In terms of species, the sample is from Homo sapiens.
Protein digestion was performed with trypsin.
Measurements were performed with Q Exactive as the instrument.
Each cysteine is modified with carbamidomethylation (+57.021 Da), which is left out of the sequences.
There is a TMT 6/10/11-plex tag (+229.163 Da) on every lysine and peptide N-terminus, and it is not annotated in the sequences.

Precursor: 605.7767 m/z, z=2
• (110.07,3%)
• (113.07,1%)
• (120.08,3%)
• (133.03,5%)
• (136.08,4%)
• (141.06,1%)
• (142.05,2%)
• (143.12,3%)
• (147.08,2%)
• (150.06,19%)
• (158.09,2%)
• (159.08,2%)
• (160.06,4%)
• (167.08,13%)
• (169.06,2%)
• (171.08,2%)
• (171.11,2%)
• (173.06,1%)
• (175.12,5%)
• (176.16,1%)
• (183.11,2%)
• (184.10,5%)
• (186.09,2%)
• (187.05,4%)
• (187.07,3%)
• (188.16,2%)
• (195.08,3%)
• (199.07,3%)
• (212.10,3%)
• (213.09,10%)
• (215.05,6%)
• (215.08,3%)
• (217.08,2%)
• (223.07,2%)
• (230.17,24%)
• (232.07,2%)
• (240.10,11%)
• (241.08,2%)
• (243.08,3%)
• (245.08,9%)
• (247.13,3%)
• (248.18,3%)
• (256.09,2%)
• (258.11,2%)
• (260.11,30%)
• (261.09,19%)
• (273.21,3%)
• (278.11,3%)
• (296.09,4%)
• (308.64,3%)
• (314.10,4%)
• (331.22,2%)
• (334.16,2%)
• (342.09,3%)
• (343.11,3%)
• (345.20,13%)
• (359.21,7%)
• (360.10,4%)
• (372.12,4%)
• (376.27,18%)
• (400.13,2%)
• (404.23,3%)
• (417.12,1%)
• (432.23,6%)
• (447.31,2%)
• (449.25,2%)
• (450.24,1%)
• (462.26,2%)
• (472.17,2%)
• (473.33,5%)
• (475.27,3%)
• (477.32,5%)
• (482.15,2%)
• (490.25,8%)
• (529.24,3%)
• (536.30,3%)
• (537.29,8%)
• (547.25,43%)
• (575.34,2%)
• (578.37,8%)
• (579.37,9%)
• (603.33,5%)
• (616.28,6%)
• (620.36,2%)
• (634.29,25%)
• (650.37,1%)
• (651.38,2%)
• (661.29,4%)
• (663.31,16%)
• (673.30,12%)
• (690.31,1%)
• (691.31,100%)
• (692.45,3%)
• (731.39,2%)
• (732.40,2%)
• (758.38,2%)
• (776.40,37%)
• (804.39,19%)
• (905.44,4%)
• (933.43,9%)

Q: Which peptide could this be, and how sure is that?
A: DSDSGLEQM - 99%

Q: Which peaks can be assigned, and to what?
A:
y1 150.06
y2 278.11
b1 345.20
b2 432.23
b3 547.25
b4 634.29
b5 691.31
b6 804.39
b7 933.43
y2-H2O 260.11
y2-NH3 261.09
b3-H2O 529.24
b4-H2O 616.28
b5-H2O 673.30
a2 404.23
a5 663.31
a6 776.40
a7 905.44
int. GL-CO 143.12
int. GL 171.11
int. EQ-H2O 240.10
int. EQ 258.11
whole tag 230.17